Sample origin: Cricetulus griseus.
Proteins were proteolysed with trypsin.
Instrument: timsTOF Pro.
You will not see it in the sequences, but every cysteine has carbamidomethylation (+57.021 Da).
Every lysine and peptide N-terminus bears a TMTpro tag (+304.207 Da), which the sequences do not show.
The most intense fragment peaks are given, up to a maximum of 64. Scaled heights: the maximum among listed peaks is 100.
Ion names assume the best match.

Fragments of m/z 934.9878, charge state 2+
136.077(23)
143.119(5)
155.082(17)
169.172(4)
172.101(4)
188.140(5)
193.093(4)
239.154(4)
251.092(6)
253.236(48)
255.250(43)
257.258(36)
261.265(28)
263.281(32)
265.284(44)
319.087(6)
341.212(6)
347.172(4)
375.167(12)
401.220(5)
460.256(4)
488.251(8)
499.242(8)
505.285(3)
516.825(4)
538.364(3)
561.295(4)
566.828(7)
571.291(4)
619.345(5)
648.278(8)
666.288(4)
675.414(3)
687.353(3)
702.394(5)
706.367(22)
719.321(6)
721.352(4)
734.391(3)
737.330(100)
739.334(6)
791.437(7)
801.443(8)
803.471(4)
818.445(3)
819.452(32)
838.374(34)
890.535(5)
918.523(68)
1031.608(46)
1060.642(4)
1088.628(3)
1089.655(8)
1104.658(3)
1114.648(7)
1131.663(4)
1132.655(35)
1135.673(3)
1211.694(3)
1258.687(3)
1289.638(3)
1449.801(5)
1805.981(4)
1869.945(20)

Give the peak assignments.
737.330 y7, 838.374 y8, 505.285 b2, 619.345 b3, 706.367 b4, 819.452 b5, 918.523 b6, 1031.608 b7, 1132.655 b8, 1449.801 b11, 801.443 b5-18, 1114.648 b8-18, 1211.694 b9-18, 1104.658 a8, 155.082 int PG, 375.167 int PGYG, 488.251 int PGYGL, 648.278 int PGYGLC, 136.077 Y immonium

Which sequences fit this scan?
EANSIVITPGYGLCA [0.99]

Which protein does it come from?
NAD(P) transhydrogenase, mitochondrial (LOC100766566, A0A8C2MVI4), residues 923 to 937 (shared; other genes: 1).

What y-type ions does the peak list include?
y7 and y8.

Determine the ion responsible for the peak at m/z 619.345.
At m/z 619.345: b3, corresponding to the first 3 residues (EAN), charge 1+.

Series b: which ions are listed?
b2, b3, b4, b5, b6, b7, b8 and b11.